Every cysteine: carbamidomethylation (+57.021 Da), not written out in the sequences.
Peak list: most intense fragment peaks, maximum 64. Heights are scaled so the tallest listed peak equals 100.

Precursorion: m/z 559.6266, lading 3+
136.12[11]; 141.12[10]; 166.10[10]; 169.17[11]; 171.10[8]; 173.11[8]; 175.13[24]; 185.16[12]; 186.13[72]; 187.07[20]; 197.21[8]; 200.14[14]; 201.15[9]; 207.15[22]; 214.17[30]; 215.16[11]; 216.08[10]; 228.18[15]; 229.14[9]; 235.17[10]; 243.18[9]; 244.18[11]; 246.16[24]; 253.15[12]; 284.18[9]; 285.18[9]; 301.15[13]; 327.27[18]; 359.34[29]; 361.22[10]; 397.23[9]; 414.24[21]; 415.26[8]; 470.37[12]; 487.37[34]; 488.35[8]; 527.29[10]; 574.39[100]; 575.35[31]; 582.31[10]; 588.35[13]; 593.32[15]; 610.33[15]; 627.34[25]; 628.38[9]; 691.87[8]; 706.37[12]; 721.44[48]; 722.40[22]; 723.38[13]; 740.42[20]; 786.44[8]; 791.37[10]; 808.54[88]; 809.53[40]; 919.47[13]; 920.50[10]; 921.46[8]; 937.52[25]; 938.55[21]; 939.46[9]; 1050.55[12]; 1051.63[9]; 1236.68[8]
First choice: NVLNGELESFSQIAR (99%)
PTMs: none
Elemental formula: C72H117N21O25
Theoretical neutral mass: 1675.8529 Da
Error: +3.0 ppm
Bond coverage: 12 of 14
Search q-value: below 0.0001
Protein: Aconitate hydratase (Nmar_1482, A9A4S4)
Location: 610-624
Neutral mass: 1675.858 Da
Ion assignments:
m/z 175.13: y1
m/z 186.13: a2
m/z 214.17: b2
m/z 228.18: y2-H2O
m/z 244.18: y4 2+
m/z 246.16: y2
m/z 327.27: b3
m/z 359.34: y3
m/z 361.22: y6 2+
m/z 487.37: y4
m/z 488.35: y4 M+1
m/z 574.39: y5
m/z 575.35: y5 M+1
m/z 627.34: b6
m/z 628.38: b6 M+1
m/z 721.44: y6
m/z 722.40: y6 M+1
m/z 740.42: b7
m/z 808.54: y7
m/z 809.53: y7 M+1
m/z 919.47: y8-H2O
m/z 937.52: y8
m/z 1050.55: y9
m/z 1051.63: y9 M+1
m/z 1236.68: y11

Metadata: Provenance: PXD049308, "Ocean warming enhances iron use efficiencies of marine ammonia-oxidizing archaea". Species sampled: Nitrosopumilus maritimus SCM1. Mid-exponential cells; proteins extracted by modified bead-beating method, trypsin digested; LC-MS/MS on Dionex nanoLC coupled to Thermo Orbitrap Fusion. Sample conditions: strain: SCM1; material: whole cells; medium: trace metal clean medium with 1 mM ammonia. The protease used was trypsin. Instrument | Orbitrap Fusion. Fragment masses are of low resolution, good to about 0.5 m/z.